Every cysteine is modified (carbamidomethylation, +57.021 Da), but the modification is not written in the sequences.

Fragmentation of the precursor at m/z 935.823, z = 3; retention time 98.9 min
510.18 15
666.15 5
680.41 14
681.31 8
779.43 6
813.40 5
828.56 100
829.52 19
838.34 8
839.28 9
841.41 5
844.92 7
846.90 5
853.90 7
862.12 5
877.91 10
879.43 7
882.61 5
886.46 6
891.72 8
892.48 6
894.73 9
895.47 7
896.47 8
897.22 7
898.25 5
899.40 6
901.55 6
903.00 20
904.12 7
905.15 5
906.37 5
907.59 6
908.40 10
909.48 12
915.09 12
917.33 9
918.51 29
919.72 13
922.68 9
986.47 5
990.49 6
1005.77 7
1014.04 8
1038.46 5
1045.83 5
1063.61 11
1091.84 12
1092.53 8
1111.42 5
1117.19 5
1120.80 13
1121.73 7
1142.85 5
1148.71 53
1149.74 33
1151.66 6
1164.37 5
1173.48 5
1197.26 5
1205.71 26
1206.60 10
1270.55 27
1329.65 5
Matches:
  SVEQVTDALAQAGLESSNLIVGIDFTK 0.90
Molecular formula: C122H201N31O44
Intensity explained: 23%
Bond coverage: 6 of 26
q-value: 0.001
Precursor neutral mass: 2804.447 Da
Residues whose order the peaks leave open: S1-A10, Q11-G13, L14-I20, D24-K27
Marked peaks:
510.18 15 y4
666.15 5 unknown
680.41 14 y6
681.31 8 y6 iso1
779.43 6 y7
813.40 5 unknown
828.56 100 unknown
829.52 19 unknown
838.34 8 unknown
839.28 9 unknown
841.41 5 unknown
844.92 7 unknown
846.90 5 unknown
853.90 7 unknown
862.12 5 unknown
877.91 10 unknown
879.43 7 unknown
882.61 5 unknown
886.46 6 unknown
891.72 8 unknown
892.48 6 unknown
894.73 9 unknown
895.47 7 unknown
896.47 8 y17(2+)
897.22 7 unknown
898.25 5 unknown
899.40 6 unknown
901.55 6 unknown
903.00 20 unknown
904.12 7 unknown
905.15 5 unknown
906.37 5 unknown
907.59 6 unknown
908.40 10 unknown
909.48 12 unknown
915.09 12 unknown
917.33 9 unknown
918.51 29 unknown
919.72 13 unknown
922.68 9 unknown
986.47 5 a10
990.49 6 unknown
1005.77 7 unknown
1014.04 8 b20(2+)
1038.46 5 unknown
1045.83 5 unknown
1063.61 11 b21(2+)
1091.84 12 b22(2+)
1092.53 8 unknown
1111.42 5 unknown
1117.19 5 unknown
1120.80 13 unknown
1121.73 7 unknown
1142.85 5 unknown
1148.71 53 b23(2+)
1149.74 33 unknown
1151.66 6 unknown
1164.37 5 unknown
1173.48 5 unknown
1197.26 5 unknown
1205.71 26 unknown
1206.60 10 unknown
1270.55 27 b13
1329.65 5 unknown

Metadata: Digested with trypsin. Fragmentation by CID. Fragment m/z values are accurate only to about 0.5.